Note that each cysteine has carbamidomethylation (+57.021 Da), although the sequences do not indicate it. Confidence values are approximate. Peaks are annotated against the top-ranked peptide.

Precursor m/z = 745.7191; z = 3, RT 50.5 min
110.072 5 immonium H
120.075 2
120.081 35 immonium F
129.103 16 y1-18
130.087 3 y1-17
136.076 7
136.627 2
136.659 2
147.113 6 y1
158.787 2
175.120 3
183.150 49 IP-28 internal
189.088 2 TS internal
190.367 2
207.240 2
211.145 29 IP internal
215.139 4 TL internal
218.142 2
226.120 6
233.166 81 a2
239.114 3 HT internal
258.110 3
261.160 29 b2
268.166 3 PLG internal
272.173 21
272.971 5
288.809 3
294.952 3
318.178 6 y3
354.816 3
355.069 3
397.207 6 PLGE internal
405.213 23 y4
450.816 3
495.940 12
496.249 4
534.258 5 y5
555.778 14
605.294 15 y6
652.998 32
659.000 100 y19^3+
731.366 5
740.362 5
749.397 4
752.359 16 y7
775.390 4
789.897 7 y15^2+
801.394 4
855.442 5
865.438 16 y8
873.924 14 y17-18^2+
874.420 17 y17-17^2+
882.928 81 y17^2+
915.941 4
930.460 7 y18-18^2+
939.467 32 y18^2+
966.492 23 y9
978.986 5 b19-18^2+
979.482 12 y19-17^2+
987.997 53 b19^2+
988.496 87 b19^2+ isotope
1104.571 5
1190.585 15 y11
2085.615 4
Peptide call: FIPLGETSSLSHTLFAESGNK (confident, 99%)
Chemical formula: C100H155N25O33; Precursor error: +6.1 ppm; Intensity explained: 82%; Bond coverage: 14 of 20; Neutral mass: 2234.135 Da; Order not shown by the fragments: F1-I2, G5-E6, T7-L10, S11-H12

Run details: Sample from Homo sapiens. The spectra were recorded with HCD fragmentation.